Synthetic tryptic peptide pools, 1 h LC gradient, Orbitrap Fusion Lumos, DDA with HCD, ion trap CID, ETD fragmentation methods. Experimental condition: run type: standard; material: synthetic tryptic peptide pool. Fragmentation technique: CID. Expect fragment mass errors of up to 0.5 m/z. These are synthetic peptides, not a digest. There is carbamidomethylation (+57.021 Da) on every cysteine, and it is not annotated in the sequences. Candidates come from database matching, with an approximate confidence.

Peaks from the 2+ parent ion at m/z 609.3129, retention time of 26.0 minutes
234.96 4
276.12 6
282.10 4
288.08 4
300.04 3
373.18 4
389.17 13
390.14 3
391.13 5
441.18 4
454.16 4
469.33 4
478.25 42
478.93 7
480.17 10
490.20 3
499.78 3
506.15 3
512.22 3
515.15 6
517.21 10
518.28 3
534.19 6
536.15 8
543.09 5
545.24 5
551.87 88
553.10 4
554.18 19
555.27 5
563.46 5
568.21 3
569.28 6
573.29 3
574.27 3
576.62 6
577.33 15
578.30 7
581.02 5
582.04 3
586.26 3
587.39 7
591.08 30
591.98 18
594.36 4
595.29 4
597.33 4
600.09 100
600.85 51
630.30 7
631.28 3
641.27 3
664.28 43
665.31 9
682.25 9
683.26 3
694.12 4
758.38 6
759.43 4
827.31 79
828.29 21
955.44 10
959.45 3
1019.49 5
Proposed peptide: DFKYSSTLTR 99%
Modified residues: none | Chemical formula: C54H84N14O18 | Theoretical neutral mass: 1216.6088 Da | Mass error: +2.0 ppm | Bond coverage: 8 of 9 | Observed mass: 1216.611 Da | Residues the ladder does not order: T9-R10
Peak labels: 600.09 is parent-18^2; 551.87 is y9^2; 827.31 is y7; 664.28 is y6; 478.25 is y8^2; 828.29 is y7 13C; 554.18 is b4; 577.33 is y5; 389.17 is y3; 955.44 is y8; 665.31 is y6 13C; 536.15 is b4-18; 578.30 is y5 13C; 276.12 is y2; 391.13 is b3; 555.27 is b4 13C; 234.96 is a2; 373.18 is b3-18; 390.14 is y3 13C; 490.20 is y4; 641.27 is b5